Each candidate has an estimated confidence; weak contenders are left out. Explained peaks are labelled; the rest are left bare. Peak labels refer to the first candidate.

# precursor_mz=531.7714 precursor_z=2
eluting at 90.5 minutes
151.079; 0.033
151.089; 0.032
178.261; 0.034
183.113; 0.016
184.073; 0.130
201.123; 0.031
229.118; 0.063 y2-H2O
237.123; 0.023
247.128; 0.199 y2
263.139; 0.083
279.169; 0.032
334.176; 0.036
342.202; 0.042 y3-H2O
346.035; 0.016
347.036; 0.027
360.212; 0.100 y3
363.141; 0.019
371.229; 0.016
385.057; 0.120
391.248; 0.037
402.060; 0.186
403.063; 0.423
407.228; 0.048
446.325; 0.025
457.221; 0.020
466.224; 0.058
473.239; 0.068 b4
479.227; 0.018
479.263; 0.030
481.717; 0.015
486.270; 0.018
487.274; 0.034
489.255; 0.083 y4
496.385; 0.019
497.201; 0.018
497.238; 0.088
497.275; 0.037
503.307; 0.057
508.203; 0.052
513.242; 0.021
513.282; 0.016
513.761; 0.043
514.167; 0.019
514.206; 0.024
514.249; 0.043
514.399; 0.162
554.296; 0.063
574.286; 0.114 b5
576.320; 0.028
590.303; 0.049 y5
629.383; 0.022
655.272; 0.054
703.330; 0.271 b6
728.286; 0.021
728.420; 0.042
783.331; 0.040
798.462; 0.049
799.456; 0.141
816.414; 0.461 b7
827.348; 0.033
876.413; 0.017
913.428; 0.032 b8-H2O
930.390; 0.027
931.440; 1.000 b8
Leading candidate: LPDFTELDL
Confidence: 0.99
Chemical formula: C49H75N9O17 | Calculated mass: 1061.5281 Da | Matched intensity: 48% | Cleavages seen: 5 of 8 | Species: Homo sapiens | Measured neutral mass: 1061.528 Da | Residues whose order the peaks leave open: L1-F4
Likely interfering peptide: SYADAFQFL [z=2] - y2 279.169, y3 407.228, b5 508.203, y4 554.296, b6 655.272, b7 783.331

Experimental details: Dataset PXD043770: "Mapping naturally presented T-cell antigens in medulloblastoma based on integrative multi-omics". The material is from Homo sapiens. Sample details: material: brain tumor tissue; clinical group: medulloblastoma; extract: HLA class I immunoprecipitation (W6/32). The workflow contained no protease digestion step. Mass spectrometer Orbitrap Fusion Lumos, fragmentation CID.